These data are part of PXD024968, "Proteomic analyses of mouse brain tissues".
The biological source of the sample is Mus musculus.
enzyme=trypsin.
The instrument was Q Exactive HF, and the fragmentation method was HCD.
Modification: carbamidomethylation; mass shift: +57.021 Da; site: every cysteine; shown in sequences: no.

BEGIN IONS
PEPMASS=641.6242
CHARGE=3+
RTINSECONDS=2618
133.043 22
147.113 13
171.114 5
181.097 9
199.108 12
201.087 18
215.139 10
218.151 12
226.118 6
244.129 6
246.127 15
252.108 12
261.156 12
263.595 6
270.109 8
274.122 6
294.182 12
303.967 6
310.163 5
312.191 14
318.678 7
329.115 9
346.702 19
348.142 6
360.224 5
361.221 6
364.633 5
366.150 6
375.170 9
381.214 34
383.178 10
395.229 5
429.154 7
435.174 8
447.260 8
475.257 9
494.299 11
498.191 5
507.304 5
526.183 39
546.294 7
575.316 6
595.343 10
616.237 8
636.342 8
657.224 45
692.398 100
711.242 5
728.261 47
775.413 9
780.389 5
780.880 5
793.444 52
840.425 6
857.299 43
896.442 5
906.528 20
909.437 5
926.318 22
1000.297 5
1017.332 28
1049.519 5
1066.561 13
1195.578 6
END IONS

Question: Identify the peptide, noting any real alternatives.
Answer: HNNCMAECLTPTIYAK
Estimated confidence: 0.99

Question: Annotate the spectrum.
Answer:
147.11 → y1+
218.15 → y2+
381.21 → y3+
494.30 → y4+
595.34 → y5+
692.40 → y6+
346.70 → y6++
793.44 → y7+
906.53 → y8+
1066.56 → y9+
252.11 → b2+
366.15 → b3+
526.18 → b4+
263.60 → b4++
657.22 → b5+
329.12 → b5++
728.26 → b6+
364.63 → b6++
857.30 → b7+
429.15 → b7++
1017.33 → b8+
616.24 → b10++
348.14 → b3-H2O+
1000.30 → b8-NH3+
498.19 → a4+
171.11 → internal TP-CO
181.10 → internal TP-H2O
199.11 → internal TP
201.09 → internal AE
215.14 → internal LT
246.13 → internal CL-CO
274.12 → internal CL
294.18 → internal LTP-H2O
312.19 → internal LTP
375.17 → internal CLT
475.26 → internal PTIY
546.29 → internal PTIYA
133.04 → imm C(cam)

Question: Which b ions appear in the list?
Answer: b2, b3, b4, b5, b6, b7, b8 and b10.

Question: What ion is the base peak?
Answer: m/z 692.398 is assigned as y6+, that is, the last 6 residues (PTIYAK), charge 1+.

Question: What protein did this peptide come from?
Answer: Creatine kinase S-type, mitochondrial (Ckmt2, Q6P8J7), residues 60 to 75.

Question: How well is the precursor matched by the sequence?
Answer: The m/z should be 641.6234 in theory, so the error is +1.2 ppm.